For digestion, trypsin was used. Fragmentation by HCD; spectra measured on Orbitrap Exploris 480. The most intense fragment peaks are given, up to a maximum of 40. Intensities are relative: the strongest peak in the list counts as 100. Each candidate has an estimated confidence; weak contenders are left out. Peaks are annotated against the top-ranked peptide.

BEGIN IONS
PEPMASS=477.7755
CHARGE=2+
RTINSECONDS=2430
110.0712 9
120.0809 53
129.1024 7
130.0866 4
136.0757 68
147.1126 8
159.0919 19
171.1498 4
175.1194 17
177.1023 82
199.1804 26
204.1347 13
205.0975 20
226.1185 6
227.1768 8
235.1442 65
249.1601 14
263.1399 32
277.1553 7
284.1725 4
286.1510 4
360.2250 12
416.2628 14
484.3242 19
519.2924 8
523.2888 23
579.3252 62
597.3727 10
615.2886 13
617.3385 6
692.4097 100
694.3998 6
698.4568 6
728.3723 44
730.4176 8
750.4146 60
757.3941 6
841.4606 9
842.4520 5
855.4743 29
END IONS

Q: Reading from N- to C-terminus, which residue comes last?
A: Arginine, i.e. R.

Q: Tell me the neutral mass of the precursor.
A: 953.536 Da, from (m/z − 1.00728) × 2.

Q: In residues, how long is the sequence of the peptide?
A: Residue count: 7.

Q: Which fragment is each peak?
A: 175.1194 [y1], 416.2628 [y3], 579.3252 [y4], 692.4097 [y5], 855.4743 [y6], 263.1399 [b2], 286.1510 [y2-NH3], 235.1442 [a2], 249.1601 [int. YI-CO], 277.1553 [int. YI], 136.0757 [imm(Y)]

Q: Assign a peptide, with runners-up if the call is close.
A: VYIYLQR
Confidence in the match: very strong